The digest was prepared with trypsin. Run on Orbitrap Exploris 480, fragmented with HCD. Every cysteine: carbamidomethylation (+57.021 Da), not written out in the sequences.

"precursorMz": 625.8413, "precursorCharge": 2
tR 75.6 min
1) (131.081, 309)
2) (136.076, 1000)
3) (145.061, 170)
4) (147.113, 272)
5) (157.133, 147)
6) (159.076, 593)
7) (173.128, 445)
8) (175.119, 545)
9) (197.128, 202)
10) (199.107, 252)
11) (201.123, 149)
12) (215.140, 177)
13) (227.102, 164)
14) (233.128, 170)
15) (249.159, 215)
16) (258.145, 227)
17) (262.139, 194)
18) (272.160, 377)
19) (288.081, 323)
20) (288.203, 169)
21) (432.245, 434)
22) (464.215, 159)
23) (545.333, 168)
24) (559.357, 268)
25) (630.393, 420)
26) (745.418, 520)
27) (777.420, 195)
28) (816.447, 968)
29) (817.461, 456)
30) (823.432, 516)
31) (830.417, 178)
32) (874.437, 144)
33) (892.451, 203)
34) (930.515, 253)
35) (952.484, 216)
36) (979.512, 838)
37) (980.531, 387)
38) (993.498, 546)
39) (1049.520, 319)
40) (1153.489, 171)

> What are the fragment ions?
y(1) +R	175.119
y(5)	559.357
y(6) +A	630.393
y(7) +D	745.418
y(8) +A	816.447
y(9) +Y	979.512
b(2) +SA	159.076
b(3) +L	272.160
a(2)	131.081
TV-CO internal	173.128
LT-H2O internal	197.128
TV internal	201.123
LT internal	215.140
immonium Y	136.076

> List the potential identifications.
- SALYADAALTVR | confident, 99%
Another precursor seems to contribute: SGLTDTMIGIDK (2+, m/z 625.82): b(2) 145.061, y(1) 147.113, b(3) 258.145, y(2) 262.139, y(4) 432.245, y(7) 777.420, y(9) 993.498